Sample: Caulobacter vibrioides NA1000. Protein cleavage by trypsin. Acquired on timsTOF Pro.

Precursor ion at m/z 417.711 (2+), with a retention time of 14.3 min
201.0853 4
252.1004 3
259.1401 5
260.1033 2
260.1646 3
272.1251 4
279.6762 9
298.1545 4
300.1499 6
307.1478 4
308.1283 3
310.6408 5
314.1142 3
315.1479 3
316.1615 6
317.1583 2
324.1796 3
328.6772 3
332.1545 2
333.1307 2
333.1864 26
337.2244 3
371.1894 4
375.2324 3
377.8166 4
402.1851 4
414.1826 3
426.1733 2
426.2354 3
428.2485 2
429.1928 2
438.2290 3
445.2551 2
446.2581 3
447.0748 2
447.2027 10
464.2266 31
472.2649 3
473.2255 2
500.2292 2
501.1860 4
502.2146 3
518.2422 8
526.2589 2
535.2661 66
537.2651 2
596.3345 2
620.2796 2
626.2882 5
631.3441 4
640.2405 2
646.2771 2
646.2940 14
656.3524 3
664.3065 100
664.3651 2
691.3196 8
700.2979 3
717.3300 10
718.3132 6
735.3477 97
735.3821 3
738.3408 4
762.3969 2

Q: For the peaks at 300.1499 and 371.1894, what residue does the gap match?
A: Measured gap 71.0395 versus residue mass 71.0371: a match to alanine (A).

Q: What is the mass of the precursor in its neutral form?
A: The calculation (m/z − 1.00728) × 2 returns 833.407 Da.

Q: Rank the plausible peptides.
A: VAEAMGTR [very strong, 99%]

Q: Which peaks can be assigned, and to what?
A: {"664.31": "y6", "735.35": "y7", "535.27": "y5", "464.23": "y4", "333.19": "y3", "646.29": "y6-H2O", "717.33": "y7-H2O", "447.20": "y4-NH3", "518.24": "y5-NH3", "316.16": "y3-NH3", "300.15": "b3", "718.31": "y7-NH3", "259.14": "y2-NH3", "201.09": "AE internal", "371.19": "b4", "272.13": "AEA internal", "260.10": "AMG internal"}

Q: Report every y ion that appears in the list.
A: y3, y4, y5, y6 and y7.

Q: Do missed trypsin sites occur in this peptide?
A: Missed sites: 0.

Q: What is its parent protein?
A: UDP-glucose 6-dehydrogenase (CCNA_02465, A0A0H3C9U8), residues 303 to 310 (other genes whose proteins hold it: 1).

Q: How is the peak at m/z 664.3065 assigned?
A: Peak at m/z 664.3065, assigned y6: the last 6 residues (EAMGTR), charge 1+.